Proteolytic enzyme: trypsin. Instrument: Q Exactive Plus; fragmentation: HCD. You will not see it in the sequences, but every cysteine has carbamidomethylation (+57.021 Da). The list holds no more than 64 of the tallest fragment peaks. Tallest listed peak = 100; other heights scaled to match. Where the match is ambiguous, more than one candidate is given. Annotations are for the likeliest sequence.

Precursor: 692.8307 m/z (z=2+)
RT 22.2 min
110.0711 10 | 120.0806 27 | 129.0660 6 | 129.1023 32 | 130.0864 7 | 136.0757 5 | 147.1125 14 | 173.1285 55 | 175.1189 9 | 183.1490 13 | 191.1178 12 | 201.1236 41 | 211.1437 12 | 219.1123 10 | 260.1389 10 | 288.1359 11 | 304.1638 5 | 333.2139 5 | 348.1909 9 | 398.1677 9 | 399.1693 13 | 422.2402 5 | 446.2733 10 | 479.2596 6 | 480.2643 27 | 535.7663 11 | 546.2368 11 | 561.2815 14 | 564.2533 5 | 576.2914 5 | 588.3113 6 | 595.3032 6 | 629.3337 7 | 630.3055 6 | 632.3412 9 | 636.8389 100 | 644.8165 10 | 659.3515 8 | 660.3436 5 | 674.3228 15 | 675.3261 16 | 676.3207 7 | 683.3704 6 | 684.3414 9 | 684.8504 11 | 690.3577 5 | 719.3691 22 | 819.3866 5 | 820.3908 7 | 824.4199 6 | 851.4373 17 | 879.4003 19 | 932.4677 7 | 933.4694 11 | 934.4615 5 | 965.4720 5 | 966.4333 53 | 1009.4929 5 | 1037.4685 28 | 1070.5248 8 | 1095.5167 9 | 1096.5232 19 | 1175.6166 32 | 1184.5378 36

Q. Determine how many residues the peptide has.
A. Residues: 13.

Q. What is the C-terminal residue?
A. Arginine (R)

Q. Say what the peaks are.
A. 120.08: imm F; 173.13: a2; 175.12: y1; 201.12: b2; 348.19: b3; 446.27: y4; 632.34: y6; 719.37: y7; 879.40: y8; 966.43: y9; 1037.47: y10; 1184.54: y11

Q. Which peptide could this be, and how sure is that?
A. TVFASCSADASIR (very high)

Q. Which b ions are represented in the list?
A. b2 and b3.

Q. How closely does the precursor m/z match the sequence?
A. m/z calculated: 692.8299. Resulting error: +1.1 ppm.